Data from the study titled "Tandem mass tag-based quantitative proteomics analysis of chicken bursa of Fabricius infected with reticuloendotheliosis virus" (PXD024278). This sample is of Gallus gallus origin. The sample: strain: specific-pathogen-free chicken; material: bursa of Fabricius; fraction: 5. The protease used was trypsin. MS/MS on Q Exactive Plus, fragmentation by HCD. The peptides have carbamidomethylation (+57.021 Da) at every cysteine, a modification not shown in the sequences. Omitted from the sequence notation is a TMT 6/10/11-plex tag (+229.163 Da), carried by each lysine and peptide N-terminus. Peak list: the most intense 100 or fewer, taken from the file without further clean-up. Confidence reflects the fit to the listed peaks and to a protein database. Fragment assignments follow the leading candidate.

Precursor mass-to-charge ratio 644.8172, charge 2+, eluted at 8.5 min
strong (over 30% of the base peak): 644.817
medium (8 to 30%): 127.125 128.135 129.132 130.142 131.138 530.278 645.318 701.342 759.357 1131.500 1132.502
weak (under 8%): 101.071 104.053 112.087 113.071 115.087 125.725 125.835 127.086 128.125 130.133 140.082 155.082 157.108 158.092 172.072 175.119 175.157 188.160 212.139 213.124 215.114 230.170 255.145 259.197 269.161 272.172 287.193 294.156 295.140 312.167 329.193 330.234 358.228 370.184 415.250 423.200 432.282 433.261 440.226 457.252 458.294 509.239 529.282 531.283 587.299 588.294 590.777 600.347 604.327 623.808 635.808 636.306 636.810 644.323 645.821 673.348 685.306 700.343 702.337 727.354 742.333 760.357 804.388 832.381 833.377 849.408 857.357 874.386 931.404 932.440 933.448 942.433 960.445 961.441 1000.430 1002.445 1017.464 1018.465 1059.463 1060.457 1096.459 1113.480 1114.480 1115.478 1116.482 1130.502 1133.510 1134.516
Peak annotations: 175.12 y1+ +R, 272.17 y2+ +P, 329.19 y3+ +G, 457.25 y4+ +Q, 588.29 y5+ +M, 759.36 y7+ +GN, 874.39 y8+ +N(deam), 931.40 y9+ +G, 1002.45 y10+ +A, 287.19 b1+ +G, 358.23 b2+ +A, 415.25 b3+ +G, 530.28 b4+ +N(deam), 587.30 b5+ +G, 701.34 b6+ +N, 832.38 b7+ +M, 960.45 b8+ +Q, 1017.46 b9+ +G, 157.11 y1-H2O+, 158.09 y1-NH3+, 255.15 y2-NH3+, 312.17 y3-NH3+, 440.23 y4-NH3+, 685.31 y6-NH3+, 742.33 y7-NH3+, 857.36 y8-NH3+, 942.43 b8-H2O+, 1000.43 b9-NH3+, 259.20 a1+, 330.23 a2+, 673.35 a6+, 804.39 a7+, 635.81 p-H2O++, 636.31 p-NH3++, 644.82 p++, 127.09 internal-GP-CO, 155.08 internal-GP, 172.07 internal-GN, 101.07 imm. Q, 104.05 imm. M, 112.09 imm. R-NH3, 230.17 tag ion, 127.13 reporter ion, 128.13 reporter ion, 128.14 reporter ion, 129.13 reporter ion, 130.13 reporter ion, 130.14 reporter ion, 131.14 reporter ion, 531.28 b4+ iso1, 636.81 p-NH3++ iso1, 645.32 p++ iso1, 645.82 p++ iso2, 760.36 y7+ iso1, 961.44 b8+ iso1, 1018.47 b9+ iso1
First choice: GAGN(deam)GNMQGPR (confidence 0.99)
Mods: deamidation on N4 | Molecular formula: C48[13C]4H86N17[15N]O18S | Precursor mass error: +0.4 ppm | Neutral mass: 1287.620 Da | Residues whose order the peaks leave open: none